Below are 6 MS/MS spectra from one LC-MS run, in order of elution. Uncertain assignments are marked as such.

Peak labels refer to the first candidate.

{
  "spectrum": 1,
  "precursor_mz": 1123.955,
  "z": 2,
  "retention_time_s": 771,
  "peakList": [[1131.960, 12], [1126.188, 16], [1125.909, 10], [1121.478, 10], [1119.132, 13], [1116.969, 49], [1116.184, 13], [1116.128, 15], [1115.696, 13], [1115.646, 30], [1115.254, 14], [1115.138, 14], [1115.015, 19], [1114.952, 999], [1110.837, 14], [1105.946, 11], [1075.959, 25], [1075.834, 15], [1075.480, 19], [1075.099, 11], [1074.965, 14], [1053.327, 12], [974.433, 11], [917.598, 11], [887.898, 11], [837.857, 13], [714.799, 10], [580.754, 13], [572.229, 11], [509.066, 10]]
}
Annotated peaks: y8 at 974.433; y10(2+) at 580.754; y14(2+) at 837.857; prec-98(2+) at 1074.965; prec-18(2+) at 1114.952
Rank 1: ETY[Phospho]VEQEQGENANDRNDR
Reliability: low, 45%
Competing matches: ET[Phospho]YVEQEQGENANDRNDR (very low, 15%); something unlisted (low, 40%)

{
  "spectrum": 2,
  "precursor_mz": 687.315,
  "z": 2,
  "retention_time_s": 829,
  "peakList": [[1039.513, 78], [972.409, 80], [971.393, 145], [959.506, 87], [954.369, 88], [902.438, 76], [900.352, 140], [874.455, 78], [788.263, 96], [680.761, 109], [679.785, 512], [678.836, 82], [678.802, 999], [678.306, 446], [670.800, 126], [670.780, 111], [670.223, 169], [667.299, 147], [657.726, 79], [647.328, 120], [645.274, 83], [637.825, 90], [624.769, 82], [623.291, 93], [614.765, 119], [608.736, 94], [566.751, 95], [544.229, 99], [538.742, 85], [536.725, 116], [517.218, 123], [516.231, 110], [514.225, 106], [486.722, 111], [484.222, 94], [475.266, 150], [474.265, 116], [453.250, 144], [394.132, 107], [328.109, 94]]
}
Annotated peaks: y4 at 474.265; b4 at 544.229; b5(2+) at 394.132; b6 at 900.352; b7 at 971.393; b7-17 at 954.369; prec-18(2+) at 678.306; prec-17(2+) at 678.802
Rank 1: EREEY[Phospho]LAQQK
Reliability: high, 90%
Molecular formula: C55H89N16O23P
Calculated monoisotopic mass: 1372.6024 Da
Matched intensity: 36%

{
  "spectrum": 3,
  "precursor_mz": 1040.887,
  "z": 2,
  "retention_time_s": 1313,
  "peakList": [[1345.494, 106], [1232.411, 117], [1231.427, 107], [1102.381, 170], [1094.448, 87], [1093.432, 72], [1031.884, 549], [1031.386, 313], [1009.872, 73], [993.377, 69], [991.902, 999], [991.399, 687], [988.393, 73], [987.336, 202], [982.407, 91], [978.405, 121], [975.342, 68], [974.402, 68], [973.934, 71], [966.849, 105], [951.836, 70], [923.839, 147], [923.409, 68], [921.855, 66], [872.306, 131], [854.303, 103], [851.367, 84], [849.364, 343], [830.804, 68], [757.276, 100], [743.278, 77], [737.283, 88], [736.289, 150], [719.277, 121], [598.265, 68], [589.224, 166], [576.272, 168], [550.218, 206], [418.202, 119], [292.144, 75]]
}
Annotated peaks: y3 at 418.202; y5 at 576.272; y6 at 743.278; y7 at 872.306; y8 at 987.336; y9 at 1102.381; y10 at 1231.427; y12(2+) at 737.283; y17(2+) at 966.849; b5 at 550.218; b7 at 736.289; b8 at 849.364; b9 at 978.405; b10 at 1093.432; y7-18 at 854.303; y13-17(2+) at 757.276; b6-18 at 589.224; prec-98(2+) at 991.399; prec-18(2+) at 1031.386; prec-17(2+) at 1031.884; prec-98(2+) M+1 at 991.902
Rank 1: FSGEEGEIEDDES[Phospho]GTENR with an M+1 precursor
Reliability: high, 90%
Molecular formula: C79H119N22O42P
Calculated monoisotopic mass: 2078.7590 Da
Matched intensity: 76%

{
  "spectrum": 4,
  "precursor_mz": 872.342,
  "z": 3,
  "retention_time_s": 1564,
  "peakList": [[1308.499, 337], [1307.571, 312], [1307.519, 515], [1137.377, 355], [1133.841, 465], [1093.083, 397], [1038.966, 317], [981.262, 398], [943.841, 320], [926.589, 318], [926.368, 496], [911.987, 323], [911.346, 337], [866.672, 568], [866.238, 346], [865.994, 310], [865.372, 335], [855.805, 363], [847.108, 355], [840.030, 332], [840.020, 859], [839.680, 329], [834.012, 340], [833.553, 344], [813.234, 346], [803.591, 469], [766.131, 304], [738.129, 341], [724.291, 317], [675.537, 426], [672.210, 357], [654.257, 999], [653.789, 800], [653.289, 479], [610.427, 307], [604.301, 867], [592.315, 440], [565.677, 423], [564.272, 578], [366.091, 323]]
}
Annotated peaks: y5 at 564.272; y6 at 724.291; y8 at 926.368; prec-98(3+) at 839.680; prec-17(3+) at 866.672; prec-98(3+) M+1 at 840.020
Rank 1: KLDFNS[Phospho]PGGSS[Phospho]PVENSDC[Carbamidomethyl]STNSR
Reliability: very low, 35%
Competing matches: KLDFNS[Phospho]PGGS[Phospho]SPVENSDC[Carbamidomethyl]STNSR (very low, 15%); KLDFNSPGGS[Phospho]S[Phospho]PVENSDC[Carbamidomethyl]STNSR (very low, 10%); something unlisted (low, 40%)

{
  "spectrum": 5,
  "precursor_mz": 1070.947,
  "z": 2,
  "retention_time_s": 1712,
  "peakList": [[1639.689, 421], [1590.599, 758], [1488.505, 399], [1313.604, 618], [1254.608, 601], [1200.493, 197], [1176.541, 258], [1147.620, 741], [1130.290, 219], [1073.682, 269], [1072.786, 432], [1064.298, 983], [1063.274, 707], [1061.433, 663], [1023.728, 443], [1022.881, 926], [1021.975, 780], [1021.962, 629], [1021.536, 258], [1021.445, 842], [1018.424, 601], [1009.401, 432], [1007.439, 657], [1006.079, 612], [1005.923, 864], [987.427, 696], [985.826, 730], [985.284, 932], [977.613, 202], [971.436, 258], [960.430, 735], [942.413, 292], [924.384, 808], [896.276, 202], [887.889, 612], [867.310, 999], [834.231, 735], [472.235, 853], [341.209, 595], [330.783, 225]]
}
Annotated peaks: y7 at 924.384; y13 at 1639.689; b9 at 987.427; b11-17 at 1200.493; prec-98(2+) at 1021.962
Rank 1: IEDSGENLETEPLES[Phospho]QDR
Reliability: low, 60%
Competing matches: something unlisted (low, 40%)

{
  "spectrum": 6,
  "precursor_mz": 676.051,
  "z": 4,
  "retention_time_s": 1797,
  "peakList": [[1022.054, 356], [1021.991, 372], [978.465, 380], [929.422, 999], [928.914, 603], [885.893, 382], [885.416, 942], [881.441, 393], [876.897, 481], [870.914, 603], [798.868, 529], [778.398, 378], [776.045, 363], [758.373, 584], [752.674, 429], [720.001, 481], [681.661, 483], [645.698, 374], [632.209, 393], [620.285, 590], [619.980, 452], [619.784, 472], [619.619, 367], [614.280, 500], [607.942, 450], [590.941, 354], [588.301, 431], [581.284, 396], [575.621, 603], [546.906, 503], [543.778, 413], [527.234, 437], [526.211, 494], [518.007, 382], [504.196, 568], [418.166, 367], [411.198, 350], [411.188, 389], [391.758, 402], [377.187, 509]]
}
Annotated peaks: y6(2+) at 377.187; y16(2+) at 885.416; y17(2+) at 928.914; y17(3+) at 619.619; y18(2+) at 978.465; y19(2+) at 1021.991; y19(3+) at 681.661; y20(3+) at 720.001; y16-17(2+) at 876.897; b4-18 at 411.188; b5-18 at 526.211; y17(2+) M+1 at 929.422
Rank 1: EDALDDSVSSSSVHAS[Phospho]PLASS[Phospho]PVRK
Reliability: very low, 15%
Competing matches: EDALDDSVSSSS[Phospho]VHAS[Phospho]PLASSPVRK (very low, 15%); EDALDDSVSSS[Phospho]SVHAS[Phospho]PLASSPVRK (very low, 10%); EDALDDSVSS[Phospho]SSVHAS[Phospho]PLASSPVRK (very low, 5%); something unlisted (low, 55%)

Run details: The sample comes from Homo sapiens. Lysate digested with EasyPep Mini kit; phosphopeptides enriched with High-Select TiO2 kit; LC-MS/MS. Conditions of this sample: strain: HEK293T; material: cell lysate; extract: TiO2 phosphopeptide enrichment. Proteins were proteolysed with trypsin.